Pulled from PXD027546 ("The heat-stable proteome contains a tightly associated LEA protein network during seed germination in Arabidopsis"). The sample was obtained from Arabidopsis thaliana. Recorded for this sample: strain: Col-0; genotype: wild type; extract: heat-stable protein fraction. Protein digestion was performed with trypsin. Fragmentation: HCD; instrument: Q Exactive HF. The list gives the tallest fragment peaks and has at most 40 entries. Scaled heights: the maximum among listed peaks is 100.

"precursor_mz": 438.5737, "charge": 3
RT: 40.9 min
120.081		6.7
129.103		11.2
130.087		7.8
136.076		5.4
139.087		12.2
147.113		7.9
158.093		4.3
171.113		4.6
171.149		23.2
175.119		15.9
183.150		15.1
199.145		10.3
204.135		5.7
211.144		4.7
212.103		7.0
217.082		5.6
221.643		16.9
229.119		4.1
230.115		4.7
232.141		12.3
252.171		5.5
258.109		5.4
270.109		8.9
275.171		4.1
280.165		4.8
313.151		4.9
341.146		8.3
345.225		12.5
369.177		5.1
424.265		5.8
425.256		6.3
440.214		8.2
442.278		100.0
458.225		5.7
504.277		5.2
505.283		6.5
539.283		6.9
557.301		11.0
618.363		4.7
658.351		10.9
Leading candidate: VVEGTAVTDPIGR
ID confidence: 0.99
Elemental formula: C56H96N16O20
Monoisotopic mass: 1312.6987 Da
Backbone bonds with an ion: 6 of 12
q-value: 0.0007
Measured neutral mass: 1312.699 Da
Residues the ladder does not order: E3-V7, T8-D9
Annotated peaks: y1-NH3 at 158.093; internal-AV at 171.113; a2 at 171.149; y1 at 175.119; internal-PI-CO at 183.150; b2 at 199.145; internal-PI at 211.144; internal-GTA-H2O at 212.103; internal-TD at 217.082; y4^2 at 221.643; internal-VE at 229.119; internal-GTA at 230.115; y2 at 232.141; y3 at 345.225; y4-H2O at 424.265; y4-NH3 at 425.256; y4 at 442.278; b6-H2O at 539.283; y6 at 658.351